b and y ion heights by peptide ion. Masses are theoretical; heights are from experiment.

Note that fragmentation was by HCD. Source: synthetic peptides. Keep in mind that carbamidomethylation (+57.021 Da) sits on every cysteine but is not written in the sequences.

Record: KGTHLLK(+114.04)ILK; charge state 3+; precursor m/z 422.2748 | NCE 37
147.113 999 y1
186.124 40 b2
212.619 67 b4^2+
260.197 634 y2
269.161 54 b5^2+
287.171 27 b3
325.703 27 b6^2+
373.281 418 y3
424.230 918 b4
446.772 54 b7^2+
489.827 175 y7^2+
537.314 216 b5
540.350 94 y8^2+
568.861 40 y9^2+
615.419 418 y4
650.398 337 b6
728.503 337 y5
841.587 148 y6
892.536 54 b7
978.646 27 y7

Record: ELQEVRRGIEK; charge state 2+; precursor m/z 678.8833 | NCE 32
147.113 102 y1
243.134 41 b2
276.155 61 y2
429.269 204 y7^2+
446.261 82 y4
456.257 41 b7^2+
484.767 20 b8^2+
500.235 41 b4
541.309 82 b9^2+
557.820 41 y9^2+
602.362 41 y5
605.831 999 b10^2+
614.362 387 y10^2+
755.405 41 b6
857.532 41 y7

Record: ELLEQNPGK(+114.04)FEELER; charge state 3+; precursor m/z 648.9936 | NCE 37
175.119 260 y1
243.134 370 b2
304.162 120 y2
356.218 20 b3
417.246 200 y3
532.772 60 y7^2+
546.288 320 y4
609.809 689 y9^2+
666.831 30 y10^2+
675.331 460 y5
727.362 20 b6
822.399 999 y6
1064.537 150 y7
1121.559 320 y8
1123.574 50 b9
1218.611 609 y9
1332.654 90 y10

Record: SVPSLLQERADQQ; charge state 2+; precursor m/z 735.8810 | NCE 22
147.076 999 y1
275.135 615 y2
390.162 615 y3
461.199 538 y4
505.785 307 b9^2+
541.304 230 b10^2+
598.817 384 b11^2+
662.846 538 b12^2+
1010.563 845 b9
1081.600 922 b10
1196.627 768 b11
1324.686 845 b12

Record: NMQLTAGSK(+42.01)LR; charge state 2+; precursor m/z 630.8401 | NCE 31
175.119 60 y1
246.091 160 b2
288.203 30 y2
374.149 430 b3
458.309 30 y3
487.233 80 b4
545.341 80 y4
588.281 20 b5
602.362 500 y5
673.399 500 y6
774.447 999 y7
887.531 689 y8
1015.589 360 y9

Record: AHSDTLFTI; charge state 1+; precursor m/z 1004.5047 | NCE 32
209.103 999 b2
296.135 330 b3
411.162 300 b4
512.210 410 b5
625.294 470 b6
772.362 270 b7

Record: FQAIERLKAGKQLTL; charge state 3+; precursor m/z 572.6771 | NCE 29
132.102 30 y1
233.150 80 y2
276.134 320 b2
347.171 80 b3
474.292 20 y4
529.311 60 b9^2+
564.367 30 y10^2+
621.870 20 b11^2+
628.888 70 y11^2+
659.409 20 y6
685.430 160 y12^2+
720.948 999 y13^2+
730.446 50 y7
742.441 70 b13^2+
784.978 130 y14^2+
792.965 30 b14^2+

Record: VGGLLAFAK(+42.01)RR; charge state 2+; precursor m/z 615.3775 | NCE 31
157.097 100 b2
175.119 999 y1
214.119 609 b3
327.203 629 b4
331.220 390 y2
440.287 160 b5
508.822 130 y8^2+
511.324 120 b6
537.333 370 y9^2+
565.843 440 y10^2+
719.431 200 y5
790.468 230 y6
1055.636 839 b10
1073.658 440 y9
1130.679 150 y10

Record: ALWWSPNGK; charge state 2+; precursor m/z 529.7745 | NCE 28
147.113 140 y1
185.128 250 b2
204.134 40 y2
318.177 30 y3
371.208 180 b3
415.230 410 y4
437.714 390 y7^2+
502.262 819 y5
688.341 999 y6
874.421 639 y7